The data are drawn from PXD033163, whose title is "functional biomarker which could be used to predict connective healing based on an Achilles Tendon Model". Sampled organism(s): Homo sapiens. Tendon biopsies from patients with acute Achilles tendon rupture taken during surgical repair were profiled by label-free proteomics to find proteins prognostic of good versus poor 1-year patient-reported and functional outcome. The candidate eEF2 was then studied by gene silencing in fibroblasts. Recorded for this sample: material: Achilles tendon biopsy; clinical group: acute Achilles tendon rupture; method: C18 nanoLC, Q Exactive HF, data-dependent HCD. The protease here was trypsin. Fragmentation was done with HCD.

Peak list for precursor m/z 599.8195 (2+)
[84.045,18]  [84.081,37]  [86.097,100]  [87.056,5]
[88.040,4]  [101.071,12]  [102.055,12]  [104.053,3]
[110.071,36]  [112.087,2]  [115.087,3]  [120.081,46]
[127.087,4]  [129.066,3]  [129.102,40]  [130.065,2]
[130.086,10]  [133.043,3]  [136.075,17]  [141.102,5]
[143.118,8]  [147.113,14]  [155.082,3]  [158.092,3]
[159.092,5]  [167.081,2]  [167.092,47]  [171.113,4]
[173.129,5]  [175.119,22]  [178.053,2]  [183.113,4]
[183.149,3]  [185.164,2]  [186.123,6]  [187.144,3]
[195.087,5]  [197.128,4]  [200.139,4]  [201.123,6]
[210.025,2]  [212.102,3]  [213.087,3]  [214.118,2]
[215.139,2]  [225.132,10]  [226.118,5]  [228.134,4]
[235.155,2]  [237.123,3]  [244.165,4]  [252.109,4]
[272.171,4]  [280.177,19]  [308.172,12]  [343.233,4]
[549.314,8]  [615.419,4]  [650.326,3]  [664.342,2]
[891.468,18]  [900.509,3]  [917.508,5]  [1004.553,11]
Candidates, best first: {"H(cam)INIDQFVR": "low", "(cam)-HINIDQFVR": "very low"}
Protein: Apolipoprotein B-100 (APOB, P04114)
Taxon: Homo sapiens
Interpreted peaks (top candidate): y1 = 175.119 | y4 = 549.314 | y5 = 664.342 | y7 = 891.468 | y8 = 1004.553 | b2 = 308.172 | b5 = 650.326 | y1-NH3 = 158.092 | a1 = 167.092 | a2 = 280.177 | internal IN-CO = 200.139 | internal IN = 228.134 | imm(Q-NH3) = 84.045 | imm(L/I) = 86.097 | imm(N) = 87.056 | imm(D) = 88.040 | imm(Q) = 101.071 | imm(H) = 110.071 | imm(R-NH3) = 112.087 | imm(F) = 120.081